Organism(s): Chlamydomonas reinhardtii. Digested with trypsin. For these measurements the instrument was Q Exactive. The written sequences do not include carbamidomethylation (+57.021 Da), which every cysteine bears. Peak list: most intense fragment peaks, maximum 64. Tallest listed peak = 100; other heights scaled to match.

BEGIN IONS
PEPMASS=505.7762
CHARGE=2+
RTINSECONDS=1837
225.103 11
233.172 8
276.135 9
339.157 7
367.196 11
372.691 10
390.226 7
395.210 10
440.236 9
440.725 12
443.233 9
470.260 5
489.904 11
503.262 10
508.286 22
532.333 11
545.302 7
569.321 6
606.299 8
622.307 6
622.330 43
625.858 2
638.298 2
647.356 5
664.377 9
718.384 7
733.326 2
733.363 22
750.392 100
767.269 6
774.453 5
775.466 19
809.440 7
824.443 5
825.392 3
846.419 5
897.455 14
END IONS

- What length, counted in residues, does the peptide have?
  Length: 8 residues.

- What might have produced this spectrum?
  {"IFQNIYGR": "very high"}

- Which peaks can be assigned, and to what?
  276.135 [int FQ]; 395.210 [y3]; 440.725 [y7-NH3^2]; 503.262 [b4]; 508.286 [y4]; 622.330 [y5]; 733.363 [y6-NH3]; 750.392 [y6]; 897.455 [y7]